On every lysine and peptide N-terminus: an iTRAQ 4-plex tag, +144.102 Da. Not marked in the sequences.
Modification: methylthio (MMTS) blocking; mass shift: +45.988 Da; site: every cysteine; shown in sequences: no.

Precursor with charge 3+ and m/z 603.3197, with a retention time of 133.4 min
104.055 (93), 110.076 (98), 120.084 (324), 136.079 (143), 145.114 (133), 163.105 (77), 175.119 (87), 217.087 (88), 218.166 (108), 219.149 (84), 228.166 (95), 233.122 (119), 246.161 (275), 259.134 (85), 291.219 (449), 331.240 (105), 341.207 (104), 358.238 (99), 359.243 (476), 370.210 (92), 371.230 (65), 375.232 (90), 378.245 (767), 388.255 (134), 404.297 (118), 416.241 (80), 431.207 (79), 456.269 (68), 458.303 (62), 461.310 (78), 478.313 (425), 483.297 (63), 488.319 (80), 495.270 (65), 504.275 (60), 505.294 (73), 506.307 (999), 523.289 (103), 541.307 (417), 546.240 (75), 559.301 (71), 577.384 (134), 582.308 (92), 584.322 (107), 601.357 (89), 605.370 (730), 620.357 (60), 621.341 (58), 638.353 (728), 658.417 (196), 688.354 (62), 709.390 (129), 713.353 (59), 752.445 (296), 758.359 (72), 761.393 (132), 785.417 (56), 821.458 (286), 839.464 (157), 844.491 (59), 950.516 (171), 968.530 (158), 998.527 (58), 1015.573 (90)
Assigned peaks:
104.06  immonium M
218.17  a1
246.16  b1
291.22  y1
331.24  a2
359.24  b2
378.25  y2
478.31  a3
506.31  b3
541.31  y3
577.38  a4
605.37  b4
620.36  y4-H2O
621.34  y4-NH3
638.35  y4
709.39  y5
752.45  b5
821.46  b6-H2O
839.46  b6
950.52  b7-H2O
968.53  b7
Proposed sequence: TLFVFSEMAPYSK
Probability: 0.99
Mods: only the fixed ones
Chemical formula: C80[13C]6H130N16[15N]2O22S
Calculated monoisotopic mass: 1806.9470 Da
Precursor neutral mass: 1806.937 Da
Residues whose order the peaks leave open: none

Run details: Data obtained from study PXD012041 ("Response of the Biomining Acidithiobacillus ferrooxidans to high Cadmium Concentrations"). Material from Acidithiobacillus ferrooxidans ATCC 53993 was analysed. Experimental condition: strain: ATCC 53993; material: cells; itraq mix: control (114), adapted to 100 mM CdSO4 (115), 60 min shock in 75 mM CdSO4 (116). The proteins were cleaved with trypsin. The mass spectrometer was TripleTOF 5600.